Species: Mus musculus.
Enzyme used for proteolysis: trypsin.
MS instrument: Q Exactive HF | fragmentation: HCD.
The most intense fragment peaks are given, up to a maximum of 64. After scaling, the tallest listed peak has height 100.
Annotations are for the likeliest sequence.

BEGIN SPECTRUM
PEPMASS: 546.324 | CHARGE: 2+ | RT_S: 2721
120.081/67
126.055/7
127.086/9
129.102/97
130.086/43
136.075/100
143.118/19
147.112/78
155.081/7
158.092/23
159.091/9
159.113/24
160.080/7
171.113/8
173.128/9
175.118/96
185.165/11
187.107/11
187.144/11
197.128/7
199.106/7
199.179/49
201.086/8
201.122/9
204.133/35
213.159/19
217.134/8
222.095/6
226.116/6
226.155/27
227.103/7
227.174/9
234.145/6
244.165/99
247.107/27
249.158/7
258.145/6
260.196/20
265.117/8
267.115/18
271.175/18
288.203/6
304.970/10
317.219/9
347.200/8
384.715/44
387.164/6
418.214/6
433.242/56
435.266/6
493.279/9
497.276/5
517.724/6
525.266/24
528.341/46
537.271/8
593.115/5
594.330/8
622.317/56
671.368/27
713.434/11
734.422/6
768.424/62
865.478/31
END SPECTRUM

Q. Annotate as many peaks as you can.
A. 147.112 is y1 +K, 244.165 is y2 +P, 671.368 is y7, 768.424 is y8 +P, 384.715 is y8²⁺, 865.478 is y9 +P, 433.242 is y9²⁺, 227.174 is b2 +LL, 129.102 is y1-H2O, 130.086 is y1-NH3, 226.155 is y2-H2O, 199.179 is a2, 226.116 is internal PGA, 493.279 is internal PPGAGL, 525.266 is internal PGAGLE

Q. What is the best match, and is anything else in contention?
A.
1. LLPPGAGLEPK 0.98